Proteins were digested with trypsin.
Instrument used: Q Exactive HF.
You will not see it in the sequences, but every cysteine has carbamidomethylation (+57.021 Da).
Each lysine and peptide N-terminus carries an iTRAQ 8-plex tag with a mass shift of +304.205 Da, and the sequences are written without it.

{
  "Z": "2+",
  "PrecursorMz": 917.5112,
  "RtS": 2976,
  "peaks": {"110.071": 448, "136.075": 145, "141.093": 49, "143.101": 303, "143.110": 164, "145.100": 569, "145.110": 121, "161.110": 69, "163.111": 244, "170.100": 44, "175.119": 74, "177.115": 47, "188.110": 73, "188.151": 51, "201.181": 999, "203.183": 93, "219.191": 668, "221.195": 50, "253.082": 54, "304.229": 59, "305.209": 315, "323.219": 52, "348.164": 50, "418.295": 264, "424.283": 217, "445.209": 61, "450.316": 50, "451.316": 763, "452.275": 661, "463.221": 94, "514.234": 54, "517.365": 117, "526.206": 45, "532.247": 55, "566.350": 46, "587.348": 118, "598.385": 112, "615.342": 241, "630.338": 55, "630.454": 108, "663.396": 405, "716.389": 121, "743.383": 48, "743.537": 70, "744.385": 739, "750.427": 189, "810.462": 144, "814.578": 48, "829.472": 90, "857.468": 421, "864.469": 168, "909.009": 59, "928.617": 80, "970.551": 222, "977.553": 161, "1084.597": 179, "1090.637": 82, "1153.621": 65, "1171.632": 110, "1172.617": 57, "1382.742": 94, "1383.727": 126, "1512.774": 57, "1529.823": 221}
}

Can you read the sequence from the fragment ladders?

Precursor: m/z 917.5112; charge: 2+; neutral mass: 1833.008 Da.

The y ladder begins at 19.018 (water plus a proton) and is read from the C-terminus:
y1 451.316: +432.298 = K(+304.21)
y3 663.396: +212.080 = a gap (could be D + P, in either order)
y4 750.427: +87.031 = S
y5 864.469: +114.042 = N
y6 977.553: +113.084 = L/I
y7 1090.637: +113.084 = L/I
y9 1382.742: +292.105 = a gap (could be E + Y, in either order)
What remains between the final y ion and the whole peptide (MH+)? 451.27 = F with the terminal +304.21

b ladder as read from the N-terminus, with a proton (1.007) as the base:
b1 452.275: +451.268 = F with the terminal +304.21
b2 615.342: +163.067 = Y
b3 744.385: +129.043 = E
b4 857.468: +113.083 = L/I
b5 970.551: +113.083 = L/I
b6 1084.597: +114.046 = N
b7 1171.632: +87.035 = S
The last b ion falls 644.37 short of MH+ minus water, which corresponds to a gap that this step does not resolve

Together the steps give FYELLNS[gap 212.080]K, with each open stretch written as its mass. Leu and Ile weigh the same, so both are written L.

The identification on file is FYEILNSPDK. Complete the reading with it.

Gap 212.080 -> PD (212.080)
Whole peptide: calculated 1833.013 Da, measured 1833.008.

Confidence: 0.99
Identified fragments:
ion	m/z
y(1)	451.316
b(3)	744.385
b(1)	452.275
b(4)	857.468
y(3)	663.396
cleaved tag	305.209
b(2)	615.342
b(5)	970.551
a(1)	424.283
y(4)	750.427
b(6)	1084.597
y(5)	864.469
y(6)	977.553
Imm-Y	136.075
a(3)	716.389
a(2)	587.348
b(7)	1171.632
y(9)	1382.742
a(4)	829.472
y(7)	1090.637
b(7)-H2O	1153.621